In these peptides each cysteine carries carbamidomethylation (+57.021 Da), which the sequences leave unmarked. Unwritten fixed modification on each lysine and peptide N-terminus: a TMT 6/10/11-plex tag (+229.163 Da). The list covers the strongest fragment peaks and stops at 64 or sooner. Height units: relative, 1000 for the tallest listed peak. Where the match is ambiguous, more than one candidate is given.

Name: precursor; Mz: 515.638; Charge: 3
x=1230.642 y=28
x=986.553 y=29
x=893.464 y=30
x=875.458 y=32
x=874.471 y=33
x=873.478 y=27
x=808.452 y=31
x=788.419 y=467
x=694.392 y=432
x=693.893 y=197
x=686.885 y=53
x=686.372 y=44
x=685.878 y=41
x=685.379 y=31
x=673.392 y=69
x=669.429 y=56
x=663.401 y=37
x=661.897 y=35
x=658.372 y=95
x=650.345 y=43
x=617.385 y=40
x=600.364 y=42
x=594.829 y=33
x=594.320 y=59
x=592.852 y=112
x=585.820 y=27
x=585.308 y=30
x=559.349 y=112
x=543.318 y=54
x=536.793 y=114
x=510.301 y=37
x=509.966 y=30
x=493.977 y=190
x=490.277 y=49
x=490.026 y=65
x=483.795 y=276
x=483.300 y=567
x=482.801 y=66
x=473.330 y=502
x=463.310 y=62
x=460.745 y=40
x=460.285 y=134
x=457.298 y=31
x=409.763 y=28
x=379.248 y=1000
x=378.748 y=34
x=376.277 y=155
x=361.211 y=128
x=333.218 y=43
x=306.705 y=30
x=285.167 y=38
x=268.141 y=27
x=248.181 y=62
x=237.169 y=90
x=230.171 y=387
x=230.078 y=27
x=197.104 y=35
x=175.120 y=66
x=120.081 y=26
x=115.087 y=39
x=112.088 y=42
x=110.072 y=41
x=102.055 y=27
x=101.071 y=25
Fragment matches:
y1 376.28
y7^2 543.32
y8^2 592.85
b1 361.21
b2 460.29
y4-18^2 378.75
a1 333.22
parent-17^3 509.97
imm E 102.06
imm H 110.07
imm R-17 112.09
tag ion 230.17
parent-17^3 13C 510.30
Hits:
  MVSHSELRK (favoured, 75%)
Observed mass: 1543.892 Da

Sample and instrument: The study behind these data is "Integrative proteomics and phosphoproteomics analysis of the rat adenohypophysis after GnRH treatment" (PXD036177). The material is from Rattus norvegicus. Experimental condition: material: adenohypophysis; multiplexed conditions: negative control and GnRH (gonadorelin) treated. The proteins underwent trypsin digestion. The instrument was Q Exactive HF, and the fragmentation method was HCD.